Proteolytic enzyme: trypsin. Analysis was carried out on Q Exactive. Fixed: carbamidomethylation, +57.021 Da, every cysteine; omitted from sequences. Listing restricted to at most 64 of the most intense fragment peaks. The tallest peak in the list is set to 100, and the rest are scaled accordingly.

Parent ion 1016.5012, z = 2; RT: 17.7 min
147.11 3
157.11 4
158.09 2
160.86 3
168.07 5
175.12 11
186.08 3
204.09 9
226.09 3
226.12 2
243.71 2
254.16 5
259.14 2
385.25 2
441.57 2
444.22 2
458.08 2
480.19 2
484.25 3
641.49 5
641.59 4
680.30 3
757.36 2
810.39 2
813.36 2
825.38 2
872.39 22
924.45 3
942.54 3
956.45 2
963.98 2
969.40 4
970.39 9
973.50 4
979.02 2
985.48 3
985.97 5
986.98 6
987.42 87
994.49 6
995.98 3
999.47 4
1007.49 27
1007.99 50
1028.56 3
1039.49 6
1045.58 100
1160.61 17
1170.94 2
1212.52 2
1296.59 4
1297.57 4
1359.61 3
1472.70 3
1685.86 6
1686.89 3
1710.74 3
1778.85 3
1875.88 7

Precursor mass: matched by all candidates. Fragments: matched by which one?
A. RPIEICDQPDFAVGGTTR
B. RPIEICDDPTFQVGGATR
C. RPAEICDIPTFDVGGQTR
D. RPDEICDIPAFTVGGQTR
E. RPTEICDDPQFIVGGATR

RPTEICDDPQFIVGGATR, labeled E.

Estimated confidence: confident
Fragment assignments: 157.11 is y1-18, 158.09 is y1-17, 175.12 is y1, 226.12 is int(PQ), 254.16 is b2, 259.14 is y2-17, 444.22 is y5-17, 484.25 is b4, 680.30 is b11^2+, 757.36 is b6, 872.39 is b7, 969.40 is b8-18, 970.39 is b8-17, 987.42 is b8, 1007.49 is p-18^2+, 1007.99 is p-17^2+, 1028.56 is y10-17, 1045.58 is y10, 1160.61 is y11, 1212.52 is b10, 1875.88 is y17